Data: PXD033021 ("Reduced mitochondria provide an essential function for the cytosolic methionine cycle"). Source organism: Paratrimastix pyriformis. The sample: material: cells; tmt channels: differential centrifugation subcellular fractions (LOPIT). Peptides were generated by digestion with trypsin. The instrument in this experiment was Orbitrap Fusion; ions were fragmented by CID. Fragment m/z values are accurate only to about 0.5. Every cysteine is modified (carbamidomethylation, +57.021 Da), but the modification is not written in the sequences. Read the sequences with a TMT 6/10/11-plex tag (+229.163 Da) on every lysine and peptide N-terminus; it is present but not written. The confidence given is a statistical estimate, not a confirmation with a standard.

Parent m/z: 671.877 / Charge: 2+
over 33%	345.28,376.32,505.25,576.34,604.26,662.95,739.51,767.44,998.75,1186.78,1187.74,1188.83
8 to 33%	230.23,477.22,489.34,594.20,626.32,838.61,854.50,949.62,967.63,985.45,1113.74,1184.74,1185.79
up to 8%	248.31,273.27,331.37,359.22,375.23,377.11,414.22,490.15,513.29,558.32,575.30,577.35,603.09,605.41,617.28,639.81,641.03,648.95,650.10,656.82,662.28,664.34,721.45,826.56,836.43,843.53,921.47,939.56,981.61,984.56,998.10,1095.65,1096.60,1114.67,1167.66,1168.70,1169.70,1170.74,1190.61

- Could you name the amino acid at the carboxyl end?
  That is lysine (K).

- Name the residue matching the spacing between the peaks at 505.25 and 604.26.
  Measured gap 99.01 versus residue mass 99.07: a match to valine (V).

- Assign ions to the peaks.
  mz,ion
376.32,y1 +K
489.34,y2 +L
739.51,y4 +YS
838.61,y5 +V
998.75,y6 +C
345.28,b1 +D
505.25,b2 +C
604.26,b3 +V
767.44,b4 +Y
854.50,b5 +S
967.63,b6 +L
981.61,y6-NH3
836.43,b5-H2O
949.62,b6-H2O
477.22,a2
576.34,a3
939.56,a6
662.95,precursor-H2O^2+
490.15,y2 13C
605.41,b3 13C

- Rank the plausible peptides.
  DCVYSLK, probability 0.99

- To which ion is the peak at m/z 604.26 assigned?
  m/z 604.26 is assigned as b3, that is, the first 3 residues (DCV), charge 1+.

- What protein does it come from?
  arginine--tRNA ligase (PAPYR_3916, A0ABQ8UKX4), residues 413 to 419.

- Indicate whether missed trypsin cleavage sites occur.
  None.